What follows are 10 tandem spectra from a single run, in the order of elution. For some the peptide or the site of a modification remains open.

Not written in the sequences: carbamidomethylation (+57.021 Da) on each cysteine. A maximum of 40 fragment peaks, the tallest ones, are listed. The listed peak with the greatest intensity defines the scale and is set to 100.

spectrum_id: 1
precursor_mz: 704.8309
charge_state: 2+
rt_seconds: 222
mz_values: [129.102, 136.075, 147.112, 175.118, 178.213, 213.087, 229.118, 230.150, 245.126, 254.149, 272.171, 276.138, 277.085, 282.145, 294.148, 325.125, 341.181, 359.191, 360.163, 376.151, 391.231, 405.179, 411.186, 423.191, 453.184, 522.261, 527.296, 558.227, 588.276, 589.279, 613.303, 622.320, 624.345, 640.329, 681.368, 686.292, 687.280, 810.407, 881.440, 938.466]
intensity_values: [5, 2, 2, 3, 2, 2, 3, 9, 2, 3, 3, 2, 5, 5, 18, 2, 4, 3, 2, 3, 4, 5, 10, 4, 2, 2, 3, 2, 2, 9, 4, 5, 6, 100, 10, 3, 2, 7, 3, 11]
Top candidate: GGGGGGQGAEGPPGTPR 99%
Peaks accounted for:
| m/z | ion |
|---|---|
| 175.118 | y1 |
| 272.171 | y2 |
| 325.125 | b6-H2O |
| 453.184 | b7-H2O |
| 527.296 | y5 |
| 624.345 | y6 |
| 681.368 | y7 |
| 810.407 | y8 |
| 881.440 | y9 |
| 938.466 | y10 |

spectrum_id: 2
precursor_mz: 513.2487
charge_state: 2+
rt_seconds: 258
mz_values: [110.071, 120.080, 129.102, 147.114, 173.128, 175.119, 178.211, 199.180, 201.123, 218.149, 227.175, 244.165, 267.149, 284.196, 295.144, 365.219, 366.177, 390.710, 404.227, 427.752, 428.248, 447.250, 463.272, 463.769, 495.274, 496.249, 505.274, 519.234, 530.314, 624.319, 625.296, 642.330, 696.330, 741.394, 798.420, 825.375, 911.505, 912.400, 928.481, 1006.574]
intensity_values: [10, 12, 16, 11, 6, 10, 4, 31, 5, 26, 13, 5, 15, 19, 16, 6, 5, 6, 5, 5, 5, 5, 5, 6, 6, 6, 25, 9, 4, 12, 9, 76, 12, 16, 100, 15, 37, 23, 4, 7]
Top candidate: ISEAESAYR 90%
Peaks accounted for:
| m/z | ion |
|---|---|
| 173.128 | a2 |
| 175.119 | y1 |
| 201.123 | b2 |
| 496.249 | y4 |
| 625.296 | y5 |
| 696.330 | y6 |
| 825.375 | y7 |
| 912.400 | y8 |

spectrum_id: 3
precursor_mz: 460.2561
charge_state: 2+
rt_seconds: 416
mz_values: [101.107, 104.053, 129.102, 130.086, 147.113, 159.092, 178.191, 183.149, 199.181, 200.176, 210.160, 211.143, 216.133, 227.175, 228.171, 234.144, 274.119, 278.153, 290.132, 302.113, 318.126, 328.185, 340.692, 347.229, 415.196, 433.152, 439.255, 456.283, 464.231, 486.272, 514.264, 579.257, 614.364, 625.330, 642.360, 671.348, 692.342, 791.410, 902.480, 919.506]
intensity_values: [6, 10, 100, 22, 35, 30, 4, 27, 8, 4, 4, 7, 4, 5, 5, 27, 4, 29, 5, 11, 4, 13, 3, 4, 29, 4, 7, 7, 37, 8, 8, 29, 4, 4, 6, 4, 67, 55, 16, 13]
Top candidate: KVIDWMK 99%
Peaks accounted for:
| m/z | ion |
|---|---|
| 101.107 | a1 |
| 104.053 | imm(M) |
| 129.102 | y1-H2O |
| 130.086 | y1-NH3 |
| 147.113 | y1 |
| 159.092 | imm(W) |
| 200.176 | a2 |
| 210.160 | b2-H2O |
| 211.143 | b2-NH3 |
| 228.171 | b2 |
| 274.119 | int(DW-CO) |
| 278.153 | y2 |
| 290.132 | y4++ |
| 302.113 | int(DW) |
| 318.126 | int(WM) |
| 328.185 | int(VID) |
| 415.196 | int(IDW) |
| 433.152 | int(DWM) |
| 439.255 | b4-NH3 |
| 456.283 | b4 |
| 464.231 | y3 |
| 514.264 | int(VIDW) |
| 579.257 | y4 |
| 614.364 | a5 |
| 625.330 | b5-NH3 |
| 642.360 | b5 |
| 692.342 | y5 |
| 791.410 | y6 |
| 919.506 | prec |

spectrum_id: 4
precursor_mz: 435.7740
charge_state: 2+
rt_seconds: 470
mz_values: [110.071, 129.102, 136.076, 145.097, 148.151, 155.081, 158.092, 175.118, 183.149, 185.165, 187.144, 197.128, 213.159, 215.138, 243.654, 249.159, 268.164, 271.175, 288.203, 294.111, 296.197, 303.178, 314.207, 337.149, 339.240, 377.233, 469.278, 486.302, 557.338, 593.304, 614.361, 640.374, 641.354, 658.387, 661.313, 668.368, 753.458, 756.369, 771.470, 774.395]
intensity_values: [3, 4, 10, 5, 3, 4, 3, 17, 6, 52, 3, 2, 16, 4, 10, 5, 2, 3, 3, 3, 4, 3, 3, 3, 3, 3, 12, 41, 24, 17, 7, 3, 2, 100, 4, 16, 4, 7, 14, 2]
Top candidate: VLTAPTLR 99%
Peaks accounted for:
| m/z | ion |
|---|---|
| 158.092 | y1-NH3 |
| 175.118 | y1 |
| 185.165 | a2 |
| 187.144 | int(LT-CO) |
| 197.128 | int(LT-H2O) |
| 213.159 | b2 |
| 215.138 | int(LT) |
| 243.654 | y4++ |
| 271.175 | y2-NH3 |
| 288.203 | y2 |
| 296.197 | b3-H2O |
| 314.207 | b3 |
| 377.233 | y7-H2O++ |
| 469.278 | y4-NH3 |
| 486.302 | y4 |
| 557.338 | y5 |
| 640.374 | y6-H2O |
| 641.354 | y6-NH3 |
| 658.387 | y6 |
| 753.458 | y7-H2O |
| 771.470 | y7 |

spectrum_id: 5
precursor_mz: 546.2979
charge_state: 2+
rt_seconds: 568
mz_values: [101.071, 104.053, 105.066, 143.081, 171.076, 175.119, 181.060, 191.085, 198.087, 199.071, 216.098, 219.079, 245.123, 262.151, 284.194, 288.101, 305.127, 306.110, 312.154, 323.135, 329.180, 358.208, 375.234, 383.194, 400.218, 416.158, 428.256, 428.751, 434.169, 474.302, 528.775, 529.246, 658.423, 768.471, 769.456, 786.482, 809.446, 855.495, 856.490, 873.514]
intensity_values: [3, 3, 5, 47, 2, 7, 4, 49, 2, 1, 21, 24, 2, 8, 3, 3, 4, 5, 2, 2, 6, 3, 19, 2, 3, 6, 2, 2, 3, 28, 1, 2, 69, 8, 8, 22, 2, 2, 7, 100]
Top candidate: SMSQLAVLSR 99%
Peaks accounted for:
| m/z | ion |
|---|---|
| 101.071 | imm(Q) |
| 104.053 | imm(M) |
| 175.119 | y1 |
| 191.085 | a2 |
| 198.087 | int(SQ-H2O) |
| 216.098 | int(SQ) |
| 219.079 | b2 |
| 245.123 | y2-NH3 |
| 262.151 | y2 |
| 284.194 | int(LAV) |
| 288.101 | b3-H2O |
| 306.110 | b3 |
| 329.180 | int(SQL) |
| 358.208 | y3-NH3 |
| 375.234 | y3 |
| 400.218 | int(SQLA) |
| 416.158 | b4-H2O |
| 428.256 | y8-H2O++ |
| 428.751 | y8-NH3++ |
| 434.169 | b4 |
| 474.302 | y4 |
| 529.246 | b5-H2O |
| 658.423 | y6 |
| 768.471 | y7-H2O |
| 769.456 | y7-NH3 |
| 786.482 | y7 |
| 855.495 | y8-H2O |
| 856.490 | y8-NH3 |
| 873.514 | y8 |

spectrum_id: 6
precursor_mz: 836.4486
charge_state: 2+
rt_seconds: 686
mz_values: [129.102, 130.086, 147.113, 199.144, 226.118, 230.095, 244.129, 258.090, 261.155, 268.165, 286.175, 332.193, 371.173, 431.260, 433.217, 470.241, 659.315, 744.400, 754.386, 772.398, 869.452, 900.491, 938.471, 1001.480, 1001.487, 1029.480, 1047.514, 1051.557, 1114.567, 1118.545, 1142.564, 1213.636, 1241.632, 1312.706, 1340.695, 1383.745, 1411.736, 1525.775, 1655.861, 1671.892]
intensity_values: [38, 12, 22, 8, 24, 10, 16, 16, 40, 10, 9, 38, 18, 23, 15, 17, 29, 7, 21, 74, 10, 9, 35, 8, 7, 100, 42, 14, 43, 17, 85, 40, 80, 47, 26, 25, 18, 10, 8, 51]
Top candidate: EFRPEIPCIVVANK 99%
Peaks accounted for:
| m/z | ion |
|---|---|
| 129.102 | y1-H2O |
| 130.086 | y1-NH3 |
| 147.113 | y1 |
| 199.144 | int(VV) |
| 230.095 | int(PC-CO) |
| 244.129 | y2-NH3 |
| 258.090 | int(PC) |
| 261.155 | y2 |
| 332.193 | y3 |
| 371.173 | int(IPC) |
| 431.260 | y4 |
| 433.217 | b3 |
| 470.241 | int(PCIV) |
| 659.315 | b5 |
| 744.400 | a6 |
| 754.386 | b6-H2O |
| 772.398 | b6 |
| 869.452 | b7 |
| 900.491 | y8 |
| 1001.487 | a8 |
| 1029.480 | b8 |
| 1114.567 | a9 |
| 1142.564 | b9 |
| 1213.636 | a10 |
| 1241.632 | b10 |
| 1312.706 | a11 |
| 1340.695 | b11 |
| 1383.745 | a12 |
| 1411.736 | b12 |
| 1525.775 | b13 |
| 1671.892 | prec |

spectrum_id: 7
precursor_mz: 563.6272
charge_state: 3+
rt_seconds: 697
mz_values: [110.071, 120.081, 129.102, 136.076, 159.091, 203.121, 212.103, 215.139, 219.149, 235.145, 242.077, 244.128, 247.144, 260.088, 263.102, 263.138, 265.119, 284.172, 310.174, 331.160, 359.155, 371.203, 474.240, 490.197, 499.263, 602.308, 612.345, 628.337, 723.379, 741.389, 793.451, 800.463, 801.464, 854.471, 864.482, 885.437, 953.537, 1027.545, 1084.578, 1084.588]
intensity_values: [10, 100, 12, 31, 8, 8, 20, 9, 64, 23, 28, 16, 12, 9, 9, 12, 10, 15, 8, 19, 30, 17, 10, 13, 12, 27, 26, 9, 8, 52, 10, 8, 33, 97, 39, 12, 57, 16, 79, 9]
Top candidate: VFDSGVMVIELQSHK 99%
Peaks accounted for:
| m/z | ion |
|---|---|
| 110.071 | imm(H) |
| 120.081 | imm(F) |
| 129.102 | y1-H2O |
| 219.149 | a2 |
| 242.077 | int(DSG-H2O) |
| 244.128 | int(SGV) |
| 247.144 | b2 |
| 260.088 | int(DSG) |
| 263.102 | int(FD) |
| 284.172 | y2 |
| 359.155 | int(DSGV) |
| 371.203 | y3 |
| 499.263 | y4 |
| 612.345 | y5 |
| 723.379 | y6-H2O |
| 741.389 | y6 |
| 854.471 | y7 |
| 953.537 | y8 |
| 1084.578 | y9 |

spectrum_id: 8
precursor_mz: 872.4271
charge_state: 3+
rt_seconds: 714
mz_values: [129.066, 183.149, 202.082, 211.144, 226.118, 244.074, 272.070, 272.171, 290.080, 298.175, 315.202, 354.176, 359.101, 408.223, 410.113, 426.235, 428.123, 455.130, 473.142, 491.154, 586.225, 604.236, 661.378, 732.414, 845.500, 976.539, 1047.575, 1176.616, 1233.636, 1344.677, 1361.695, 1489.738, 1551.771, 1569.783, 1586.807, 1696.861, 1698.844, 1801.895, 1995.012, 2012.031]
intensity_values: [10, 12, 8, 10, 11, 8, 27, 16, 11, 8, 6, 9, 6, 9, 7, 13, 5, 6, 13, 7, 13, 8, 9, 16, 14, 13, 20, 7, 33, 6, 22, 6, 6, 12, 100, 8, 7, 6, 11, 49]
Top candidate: ECSNIPLSQPQQGEAMLANFKPR 99%
Peaks accounted for:
| m/z | ion |
|---|---|
| 183.149 | int(IP-CO) |
| 202.082 | int(SN) |
| 211.144 | int(IP) |
| 226.118 | int(QP) |
| 272.070 | b2-H2O |
| 272.171 | y2 |
| 290.080 | b2 |
| 298.175 | int(PLS) |
| 354.176 | int(QPQ) |
| 359.101 | b3-H2O |
| 426.235 | int(PLSQ) |
| 473.142 | b4-H2O |
| 491.154 | b4 |
| 586.225 | b5-H2O |
| 604.236 | b5 |
| 661.378 | y5 |
| 732.414 | y6 |
| 845.500 | y7 |
| 976.539 | y8 |
| 1047.575 | y9 |
| 1176.616 | y10 |
| 1233.636 | y11 |
| 1344.677 | y12-NH3 |
| 1361.695 | y12 |
| 1569.783 | y14-NH3 |
| 1586.807 | y14 |
| 1696.861 | y15-H2O |
| 1801.895 | y16 |
| 1995.012 | y18-NH3 |
| 2012.031 | y18 |

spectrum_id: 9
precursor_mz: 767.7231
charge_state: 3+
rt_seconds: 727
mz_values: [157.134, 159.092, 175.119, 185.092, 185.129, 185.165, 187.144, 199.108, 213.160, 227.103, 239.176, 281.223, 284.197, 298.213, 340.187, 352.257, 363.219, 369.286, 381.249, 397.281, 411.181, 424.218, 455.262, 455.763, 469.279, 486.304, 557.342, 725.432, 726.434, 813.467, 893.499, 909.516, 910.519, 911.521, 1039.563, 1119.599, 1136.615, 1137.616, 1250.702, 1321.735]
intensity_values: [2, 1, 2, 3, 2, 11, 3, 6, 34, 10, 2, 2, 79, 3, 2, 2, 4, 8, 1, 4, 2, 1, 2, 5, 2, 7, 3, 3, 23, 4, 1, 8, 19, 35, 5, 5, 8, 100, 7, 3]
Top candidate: TLWASTFVHDIPNGSSQVVDK 60%
Peaks accounted for:
| m/z | ion |
|---|---|
| 159.092 | imm(W) |
| 187.144 | a2 |

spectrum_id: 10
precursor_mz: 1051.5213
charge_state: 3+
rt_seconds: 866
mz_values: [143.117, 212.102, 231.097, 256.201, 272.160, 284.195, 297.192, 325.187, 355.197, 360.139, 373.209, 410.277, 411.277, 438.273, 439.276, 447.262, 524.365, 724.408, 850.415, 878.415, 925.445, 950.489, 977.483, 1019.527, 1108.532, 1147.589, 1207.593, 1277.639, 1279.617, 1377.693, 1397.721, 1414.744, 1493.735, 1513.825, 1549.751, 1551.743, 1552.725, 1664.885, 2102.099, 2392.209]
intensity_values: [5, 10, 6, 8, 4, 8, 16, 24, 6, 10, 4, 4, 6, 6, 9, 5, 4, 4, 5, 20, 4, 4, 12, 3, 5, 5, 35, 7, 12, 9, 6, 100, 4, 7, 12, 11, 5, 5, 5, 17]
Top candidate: TGITEEMPVGTAWEHVPGLQACQLALSTR 60%
Peaks accounted for:
| m/z | ion |
|---|---|
| 272.160 | b3 |
| 355.197 | b4-H2O |
| 360.139 | int(TEE) |
| 373.209 | b4 |
| 1019.527 | y9 |
| 1147.589 | y10 |
| 1397.721 | y13-NH3 |
| 1414.744 | y13 |
| 1513.825 | y14 |

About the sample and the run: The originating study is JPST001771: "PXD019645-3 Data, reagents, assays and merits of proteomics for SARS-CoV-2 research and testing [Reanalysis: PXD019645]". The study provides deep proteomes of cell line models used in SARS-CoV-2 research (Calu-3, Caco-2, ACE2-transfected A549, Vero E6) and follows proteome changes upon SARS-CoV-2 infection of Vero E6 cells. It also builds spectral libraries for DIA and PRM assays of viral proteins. The sample: material: cells. The protease used was trypsin. Spectrometer: Orbitrap Fusion Lumos.